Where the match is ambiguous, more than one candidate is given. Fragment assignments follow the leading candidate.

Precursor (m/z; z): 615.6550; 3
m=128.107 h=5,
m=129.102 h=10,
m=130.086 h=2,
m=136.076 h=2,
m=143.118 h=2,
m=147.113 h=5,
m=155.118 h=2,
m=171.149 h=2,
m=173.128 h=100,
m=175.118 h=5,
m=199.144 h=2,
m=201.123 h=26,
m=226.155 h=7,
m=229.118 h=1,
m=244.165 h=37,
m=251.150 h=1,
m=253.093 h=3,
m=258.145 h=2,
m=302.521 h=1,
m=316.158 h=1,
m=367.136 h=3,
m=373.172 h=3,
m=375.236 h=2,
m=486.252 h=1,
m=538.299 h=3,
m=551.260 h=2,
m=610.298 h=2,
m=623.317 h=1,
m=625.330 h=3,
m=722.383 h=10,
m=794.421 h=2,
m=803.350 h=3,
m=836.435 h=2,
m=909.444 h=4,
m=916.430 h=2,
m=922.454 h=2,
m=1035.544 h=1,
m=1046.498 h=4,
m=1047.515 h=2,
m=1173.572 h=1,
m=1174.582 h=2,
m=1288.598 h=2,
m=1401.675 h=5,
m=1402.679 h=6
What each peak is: a2 at 173.128, y2 at 244.165, b2 at 201.123, y1-H2O at 129.102, y2-H2O at 226.155, y1 at 147.113, y10 at 1046.498, y9 at 909.444, int HD at 253.093, int GGHD at 367.136, int LDSG at 373.172, y6 at 610.298, int SGL at 258.145, y1-NH3 at 130.086, y8 at 794.421, int LD at 229.118, int LH at 251.150
Proposed sequence: TVLDSGLLHDAIGGHDPK (confidence 90%)
Modifications: none
Calculated monoisotopic mass: 1843.9428 Da
Precursor error: +0.2 ppm
Matched intensity: 74%
Bond coverage: 7 of 17
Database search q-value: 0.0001
From protein: Glutamyl-tRNA(Gln) amidotransferase subunit A (gatA, A0AAD3X4W2)
Measured neutral mass: 1843.943 Da

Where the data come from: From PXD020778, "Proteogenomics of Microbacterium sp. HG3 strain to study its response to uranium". Sample source (organism): Microbacterium sp. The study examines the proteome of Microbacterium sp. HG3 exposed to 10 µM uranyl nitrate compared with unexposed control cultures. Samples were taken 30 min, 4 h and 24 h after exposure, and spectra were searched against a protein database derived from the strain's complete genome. Conditions of this sample: strain: HG3. Enzyme: trypsin. Data acquired on Q Exactive HF.